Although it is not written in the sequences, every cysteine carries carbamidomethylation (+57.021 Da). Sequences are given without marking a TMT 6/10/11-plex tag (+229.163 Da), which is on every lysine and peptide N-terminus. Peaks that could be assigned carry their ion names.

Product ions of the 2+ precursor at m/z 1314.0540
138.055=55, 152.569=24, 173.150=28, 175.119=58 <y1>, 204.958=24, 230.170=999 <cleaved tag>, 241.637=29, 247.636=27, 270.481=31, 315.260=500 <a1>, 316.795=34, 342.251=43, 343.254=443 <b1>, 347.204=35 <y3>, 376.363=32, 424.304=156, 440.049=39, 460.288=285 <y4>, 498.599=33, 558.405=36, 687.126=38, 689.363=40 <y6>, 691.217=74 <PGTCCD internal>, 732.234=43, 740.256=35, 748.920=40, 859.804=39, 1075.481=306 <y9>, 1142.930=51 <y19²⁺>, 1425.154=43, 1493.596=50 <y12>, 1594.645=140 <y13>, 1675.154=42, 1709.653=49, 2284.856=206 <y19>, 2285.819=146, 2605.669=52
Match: IPGTCCDTCEEPECNDITAR - probable, 90%
Chemical formula: C100[13C]4H168N29[15N]O41S4 | Calculated monoisotopic mass: 2626.0971 Da | Precursor error: -1.4 ppm | Share of listed intensity explained: 74% | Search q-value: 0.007 | Taxon: Homo sapiens | Order not fixed by the main ion series: P2-D7, C9-E11, P12-C14, N15-D16, T18-A19

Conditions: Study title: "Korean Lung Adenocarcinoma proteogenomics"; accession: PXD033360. The sample is from Homo sapiens. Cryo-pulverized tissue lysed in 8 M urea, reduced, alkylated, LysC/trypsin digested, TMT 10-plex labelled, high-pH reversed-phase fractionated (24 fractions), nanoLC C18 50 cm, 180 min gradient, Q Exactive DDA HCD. Recorded for this sample: material: lung tissue; clinical group: never-smoker lung adenocarcinoma without EGFR or ALK alteration; extract: tryptic peptides, high-pH reversed-phase fraction, global proteome; fraction: 10. The proteins had been digested by trypsin. The mass spectrometer used was Q Exactive, with HCD as the fragmentation method.